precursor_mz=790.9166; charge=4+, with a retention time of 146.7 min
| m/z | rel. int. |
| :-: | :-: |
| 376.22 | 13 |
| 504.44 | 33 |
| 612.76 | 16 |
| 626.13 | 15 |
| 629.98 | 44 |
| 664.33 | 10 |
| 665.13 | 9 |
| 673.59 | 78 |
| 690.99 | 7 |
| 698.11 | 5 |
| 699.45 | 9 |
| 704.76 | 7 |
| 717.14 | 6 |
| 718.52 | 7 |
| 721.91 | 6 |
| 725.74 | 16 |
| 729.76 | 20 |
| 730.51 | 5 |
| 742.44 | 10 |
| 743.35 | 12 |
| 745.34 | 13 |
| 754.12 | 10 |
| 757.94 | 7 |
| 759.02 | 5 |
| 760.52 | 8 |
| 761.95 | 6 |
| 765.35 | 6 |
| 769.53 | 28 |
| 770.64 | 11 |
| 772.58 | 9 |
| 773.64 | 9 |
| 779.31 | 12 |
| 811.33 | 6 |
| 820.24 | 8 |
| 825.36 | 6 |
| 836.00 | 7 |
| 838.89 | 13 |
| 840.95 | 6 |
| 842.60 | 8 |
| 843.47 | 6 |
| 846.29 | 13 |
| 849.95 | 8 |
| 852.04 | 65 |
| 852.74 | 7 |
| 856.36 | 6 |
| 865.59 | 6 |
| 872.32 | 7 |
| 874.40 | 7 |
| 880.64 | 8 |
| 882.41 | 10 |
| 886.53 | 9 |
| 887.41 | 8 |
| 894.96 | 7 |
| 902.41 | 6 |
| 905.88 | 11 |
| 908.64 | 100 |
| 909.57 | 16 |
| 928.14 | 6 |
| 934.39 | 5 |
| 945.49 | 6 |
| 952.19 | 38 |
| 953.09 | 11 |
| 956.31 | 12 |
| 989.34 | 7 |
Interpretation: [TMT6plex]-TVVDESENFFSAFLSPTDVQTIQK[TMT6plex]
Certainty: confident, 99%
Mods: a TMT 6/10/11-plex tag on the N-terminus and a TMT 6/10/11-plex tag on K24 | Monoisotopic mass: 3159.6382 Da | Mass error: -0.3 ppm | Backbone bonds with an ion: 12 of 23 | Protein match: TATA element modulatory factor (TMF1, P82094)
Annotated peaks:
| m/z | ion |
|---|---|
| 908.64 | b14(2+) |
| 673.59 | y10(2+) |
| 852.04 | b13(2+) |
| 629.98 | y9(2+) |
| 952.19 | b15(2+) |
| 504.44 | y2 |
| 769.53 | b12-H2O(2+) |
| 745.34 | a5 |
| 376.22 | y1 |
| 846.29 | y5 |
| 838.89 | y13(2+) |
| 956.31 | y15(2+) |
| 882.41 | y14(2+) |
| 989.34 | b7 |
| 718.52 | y4 |
| 945.49 | y6 |

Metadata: The specimen is from Homo sapiens. Proximity-labeling proteomics compared the interaction partners of the closely related G protein subunits Gαi1 and Gαi2 to explain why Gαi1 engages targets such as PDZ-RhoGEF more strongly. Labeled proteins were digested on bead, multiplexed with TMT 11-plex and fractionated, so each run mixes all conditions. The peptides come from proteins digested with trypsin. MS2 spectra: CID, acquired on Orbitrap Fusion. Expect fragment mass errors of up to 0.5 m/z.